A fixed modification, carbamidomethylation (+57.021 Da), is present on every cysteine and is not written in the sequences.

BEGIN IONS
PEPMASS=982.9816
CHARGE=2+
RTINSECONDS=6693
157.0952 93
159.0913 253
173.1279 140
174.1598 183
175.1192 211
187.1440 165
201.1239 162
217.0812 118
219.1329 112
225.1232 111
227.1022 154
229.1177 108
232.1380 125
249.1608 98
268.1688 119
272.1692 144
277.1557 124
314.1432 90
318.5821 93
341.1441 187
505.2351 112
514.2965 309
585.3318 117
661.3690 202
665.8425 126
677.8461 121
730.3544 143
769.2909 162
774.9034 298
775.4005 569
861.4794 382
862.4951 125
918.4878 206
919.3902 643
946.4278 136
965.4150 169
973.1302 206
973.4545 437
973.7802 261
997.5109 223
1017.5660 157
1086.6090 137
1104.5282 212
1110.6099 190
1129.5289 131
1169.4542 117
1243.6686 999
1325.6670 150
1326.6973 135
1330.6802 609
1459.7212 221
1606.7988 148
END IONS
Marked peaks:
m/z 175.1192: y1 +R
m/z 514.2965: y4 +PEL
m/z 661.3690: y5 +F
m/z 861.4794: y7 +SL
m/z 1017.5660: y9 +GV
m/z 1243.6686: y11 +PE
m/z 1330.6802: y12 +S
m/z 665.8425: y12++
m/z 1459.7212: y13 +E
m/z 1606.7988: y14 +F
m/z 341.1441: b4-H2O
Peptide: AASEFESPEGVSLFPELR - 0.99
Calculated mass: 1963.9527 Da
Mass error: -2.1 ppm
Bond coverage: 9 of 17
Precursor neutral mass: 1963.949 Da
Residues the ladder does not order: A1-E4, P8-E9, G10-V11, S12-L13, P15-L17

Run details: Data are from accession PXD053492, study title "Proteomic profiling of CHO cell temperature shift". The sample was sourced from Cricetulus griseus. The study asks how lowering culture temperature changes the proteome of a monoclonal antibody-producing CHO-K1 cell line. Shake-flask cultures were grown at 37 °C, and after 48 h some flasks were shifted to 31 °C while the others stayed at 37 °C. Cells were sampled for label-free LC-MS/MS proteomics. Sample details: strain: CHO-K1 (monoclonal antibody producing); material: cells; medium: SFM-II; treatment: temperature shift to 31 °C. Digestion of the proteins employed trypsin. Data were collected with HCD fragmentation on Orbitrap Eclipse.